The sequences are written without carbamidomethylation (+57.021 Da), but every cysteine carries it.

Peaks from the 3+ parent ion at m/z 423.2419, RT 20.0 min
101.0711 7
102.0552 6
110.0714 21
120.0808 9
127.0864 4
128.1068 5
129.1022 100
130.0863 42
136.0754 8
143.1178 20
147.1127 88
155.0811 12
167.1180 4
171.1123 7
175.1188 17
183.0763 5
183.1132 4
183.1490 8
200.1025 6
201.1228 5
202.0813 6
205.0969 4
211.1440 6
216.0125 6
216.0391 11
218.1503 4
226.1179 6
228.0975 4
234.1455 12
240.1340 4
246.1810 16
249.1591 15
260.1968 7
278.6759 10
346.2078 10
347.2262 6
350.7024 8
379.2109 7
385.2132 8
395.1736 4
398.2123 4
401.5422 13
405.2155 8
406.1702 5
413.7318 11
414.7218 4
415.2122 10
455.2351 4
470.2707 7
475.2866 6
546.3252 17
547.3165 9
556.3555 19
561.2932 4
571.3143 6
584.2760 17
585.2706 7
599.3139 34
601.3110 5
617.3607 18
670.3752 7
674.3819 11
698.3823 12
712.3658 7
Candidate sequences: {"[+42.0106]-RAQGEKPLAGAK": "80%"}
Neutral mass: 1266.704 Da
Fragment matches: 101.0711: immonium Q, 102.0552: immonium E, 129.1022: y1-H2O+, 130.0863: y1-NH3+, 147.1127: y1+, 200.1025: internal AGA, 201.1228: y2-NH3+, 218.1503: y2+, 278.6759: y6++, 346.2078: y4+, 398.2123: b3+, 405.2155: b7++, 455.2351: b4+, 584.2760: b5+, 712.3658: b6+

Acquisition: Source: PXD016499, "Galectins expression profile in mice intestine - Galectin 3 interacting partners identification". The sample was prepared from Mus musculus. The sample: strain: C57BL/6; material: jejunum enterocytes. The protein sample was treated with trypsin for digestion. Fragmentation was carried out by HCD.